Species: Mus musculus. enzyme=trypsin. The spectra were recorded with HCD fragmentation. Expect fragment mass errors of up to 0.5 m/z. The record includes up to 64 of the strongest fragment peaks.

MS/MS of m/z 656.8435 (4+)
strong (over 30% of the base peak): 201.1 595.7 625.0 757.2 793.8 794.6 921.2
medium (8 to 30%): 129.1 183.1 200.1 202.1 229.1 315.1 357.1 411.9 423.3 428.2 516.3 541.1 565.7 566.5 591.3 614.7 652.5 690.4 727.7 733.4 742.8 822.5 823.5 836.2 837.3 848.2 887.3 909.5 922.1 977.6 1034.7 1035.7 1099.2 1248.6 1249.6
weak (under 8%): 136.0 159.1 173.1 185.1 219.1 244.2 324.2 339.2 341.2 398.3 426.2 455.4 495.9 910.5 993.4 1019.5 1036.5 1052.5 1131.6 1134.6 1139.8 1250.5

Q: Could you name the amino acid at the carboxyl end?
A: Arginine, written R.

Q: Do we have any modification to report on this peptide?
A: No modifications to list.

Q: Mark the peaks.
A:
* 159.1 = imm W
* 201.1 = a2+
* 229.1 = b2+
* 339.2 = b3-H2O+
* 357.1 = b3+
* 411.9 = y6++
* 428.2 = b4+
* 455.4 = y7++
* 495.9 = y12+++
* 595.7 = y14+++
* 614.7 = y15+++
* 625.0 = y10++
* 652.5 = parent-H2O++++
* 733.4 = y18+++
* 742.8 = y12++
* 757.2 = y19+++
* 822.5 = y6+
* 823.5 = y6+ 13C
* 836.2 = y13++
* 909.5 = y7+
* 910.5 = y7+ 13C
* 921.2 = y15++
* 977.6 = y16++
* 1019.5 = y8-H2O+
* 1034.7 = y17++
* 1099.2 = y18++
* 1248.6 = y10+
* 1249.6 = y10+ 13C

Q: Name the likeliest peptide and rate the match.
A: DIQAENLGIWHVPNKSPLHNWR
Certainty: 99%
Alternative assignments: -